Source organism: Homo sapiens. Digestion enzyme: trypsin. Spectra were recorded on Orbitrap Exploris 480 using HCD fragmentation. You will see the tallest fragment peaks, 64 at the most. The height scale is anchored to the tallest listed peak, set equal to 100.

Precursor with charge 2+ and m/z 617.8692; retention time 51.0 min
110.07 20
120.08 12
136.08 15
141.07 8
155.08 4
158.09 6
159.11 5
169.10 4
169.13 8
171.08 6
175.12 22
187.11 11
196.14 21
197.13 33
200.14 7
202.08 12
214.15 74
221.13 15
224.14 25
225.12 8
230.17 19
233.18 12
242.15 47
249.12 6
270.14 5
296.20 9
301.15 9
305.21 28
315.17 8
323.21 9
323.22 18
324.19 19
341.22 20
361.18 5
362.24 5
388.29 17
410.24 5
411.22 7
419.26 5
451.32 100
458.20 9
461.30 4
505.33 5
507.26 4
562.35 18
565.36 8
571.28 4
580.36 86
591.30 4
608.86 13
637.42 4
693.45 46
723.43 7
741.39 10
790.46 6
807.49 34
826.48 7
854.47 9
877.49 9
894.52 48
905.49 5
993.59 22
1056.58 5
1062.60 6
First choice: QLVSNLEK(+304.21) (prob. 99%)
Error: -1.2 ppm | Share of listed intensity explained: 65% | Cleavages seen: 6 of 7 | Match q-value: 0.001 | Taxon: Homo sapiens | Residues the ladder does not order: Q1-L2
Peaks accounted for:
110.07 20 ?
120.08 12 ?
136.08 15 ?
141.07 8 ?
155.08 4 ?
158.09 6 ?
159.11 5 VS-CO internal
169.10 4 VS-H2O internal
169.13 8 ?
171.08 6 ?
175.12 22 ?
187.11 11 VS internal
196.14 21 ?
197.13 33 ?
200.14 7 ?
202.08 12 SN internal
214.15 74 a2
221.13 15 ?
224.14 25 b2-H2O
225.12 8 b2-NH3
230.17 19 ?
233.18 12 ?
242.15 47 b2
249.12 6 ?
270.14 5 ?
296.20 9 ?
301.15 9 VSN internal
305.21 28 cleaved tag
315.17 8 SNL internal
323.21 9 b3-H2O
323.22 18 ?
324.19 19 b3-NH3
341.22 20 b3
361.18 5 ?
362.24 5 ?
388.29 17 ?
410.24 5 b4-H2O
411.22 7 b4-NH3
419.26 5 ?
451.32 100 y1
458.20 9 ?
461.30 4 ?
505.33 5 ?
507.26 4 ?
562.35 18 y2-H2O
565.36 8 ?
571.28 4 ?
580.36 86 y2
591.30 4 ?
608.86 13 parent-H2O²⁺
637.42 4 ?
693.45 46 y3
723.43 7 ?
741.39 10 ?
790.46 6 y4-NH3
807.49 34 y4
826.48 7 ?
854.47 9 ?
877.49 9 y5-NH3
894.52 48 y5
905.49 5 ?
993.59 22 y6
1056.58 5 ?
1062.60 6 ?